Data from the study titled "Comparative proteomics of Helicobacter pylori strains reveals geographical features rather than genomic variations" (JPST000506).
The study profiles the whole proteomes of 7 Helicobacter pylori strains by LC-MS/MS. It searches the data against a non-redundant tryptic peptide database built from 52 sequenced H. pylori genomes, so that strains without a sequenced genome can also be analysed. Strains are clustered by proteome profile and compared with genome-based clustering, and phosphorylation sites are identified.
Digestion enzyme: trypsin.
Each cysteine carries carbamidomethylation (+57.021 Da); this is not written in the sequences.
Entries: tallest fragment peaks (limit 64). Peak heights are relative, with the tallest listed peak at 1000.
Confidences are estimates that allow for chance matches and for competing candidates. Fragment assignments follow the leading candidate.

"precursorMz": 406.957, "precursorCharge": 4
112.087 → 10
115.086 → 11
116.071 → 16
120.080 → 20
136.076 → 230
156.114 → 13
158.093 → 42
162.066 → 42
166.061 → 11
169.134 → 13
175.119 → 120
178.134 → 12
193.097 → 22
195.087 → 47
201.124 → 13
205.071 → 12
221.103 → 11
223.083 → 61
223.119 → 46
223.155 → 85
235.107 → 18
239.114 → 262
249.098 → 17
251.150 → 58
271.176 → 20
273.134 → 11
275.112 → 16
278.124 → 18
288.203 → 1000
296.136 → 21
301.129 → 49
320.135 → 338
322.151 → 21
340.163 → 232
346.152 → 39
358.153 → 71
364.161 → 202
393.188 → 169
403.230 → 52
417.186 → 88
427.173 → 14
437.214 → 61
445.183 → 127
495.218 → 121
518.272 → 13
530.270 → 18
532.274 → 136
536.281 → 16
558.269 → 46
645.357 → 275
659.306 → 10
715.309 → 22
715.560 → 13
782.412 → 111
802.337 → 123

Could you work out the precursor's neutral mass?
1623.799 Da, from (m/z − 1.00728) × 4.

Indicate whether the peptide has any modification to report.
No reportable modification.

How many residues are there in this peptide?
Length: 14 residues.

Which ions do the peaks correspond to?
- R-NH3 immonium, 112.087
- Y immonium, 136.076
- y1-NH3+, 158.093
- y1+, 175.119
- b2-H2O+, 221.103
- int HI-CO, 223.155
- b2+, 239.114
- int HI, 251.150
- y2-NH3+, 271.176
- int YH-CO, 273.134
- y2+, 288.203
- int YH, 301.129
- b3-H2O+, 322.151
- b3+, 340.163
- int GYH, 358.153
- y3+, 403.230
- b4+, 437.214
- int SGYH, 445.183
- int HIED, 495.218
- b5-H2O+, 518.272
- y4+, 532.274
- b5+, 536.281
- y5+, 645.357
- y6+, 782.412

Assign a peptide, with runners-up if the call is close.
{"THTPVSGYHIEDLR": "very strong"}

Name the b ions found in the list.
b2, b3, b4 and b5.

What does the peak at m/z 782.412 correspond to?
Ion y6+ is the peak at m/z 782.412: the last 6 residues (HIEDLR), charge 1+.